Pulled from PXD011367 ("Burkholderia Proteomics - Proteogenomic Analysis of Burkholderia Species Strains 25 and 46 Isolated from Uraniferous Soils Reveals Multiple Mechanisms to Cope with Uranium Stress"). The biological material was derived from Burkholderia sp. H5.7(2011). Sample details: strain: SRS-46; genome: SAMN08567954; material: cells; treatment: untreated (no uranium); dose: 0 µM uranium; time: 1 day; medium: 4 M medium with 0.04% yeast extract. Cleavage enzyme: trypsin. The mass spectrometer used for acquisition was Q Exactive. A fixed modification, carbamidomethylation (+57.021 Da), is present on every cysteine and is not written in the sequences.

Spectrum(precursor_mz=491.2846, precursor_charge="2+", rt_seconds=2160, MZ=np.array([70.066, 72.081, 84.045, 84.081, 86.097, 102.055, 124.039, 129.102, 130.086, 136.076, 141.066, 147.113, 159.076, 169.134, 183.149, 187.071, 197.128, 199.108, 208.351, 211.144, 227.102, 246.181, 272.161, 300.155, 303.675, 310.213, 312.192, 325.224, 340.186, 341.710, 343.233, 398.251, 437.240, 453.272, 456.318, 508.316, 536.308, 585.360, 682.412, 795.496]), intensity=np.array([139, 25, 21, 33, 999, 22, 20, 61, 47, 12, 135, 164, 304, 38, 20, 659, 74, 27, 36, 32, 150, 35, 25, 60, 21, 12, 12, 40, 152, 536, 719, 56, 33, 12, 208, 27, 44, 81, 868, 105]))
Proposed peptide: GELPEIPVK
Probability: 99%
Could also be: none
Chemical formula: C45H76N10O14
Explained intensity: 96%
Bond coverage: 7 of 8
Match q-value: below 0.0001
Residues the ladder does not order: G1-E2
Fragment assignments:
immonium P 70.066
immonium V 72.081
immonium E-H2O 84.045
immonium K-NH3 84.081
immonium L/I 86.097
immonium E 102.055
y1-H2O 129.102
y1-NH3 130.086
y1 147.113
a2 159.076
PV-CO internal 169.134
LP-CO internal 183.149
b2 187.071
PV internal 197.128
PE-CO internal 199.108
LP internal 211.144
PE internal 227.102
y2 246.181
a3 272.161
b3 300.155
IPV internal 310.213
y3-H2O 325.224
ELP internal 340.186
y6(2+) 341.710
y3 343.233
y7(2+) 398.251
PEIP internal 437.240
LPEI internal 453.272
y4 456.318
PEIPV internal 536.308
y5 585.360
y6 682.412
y7 795.496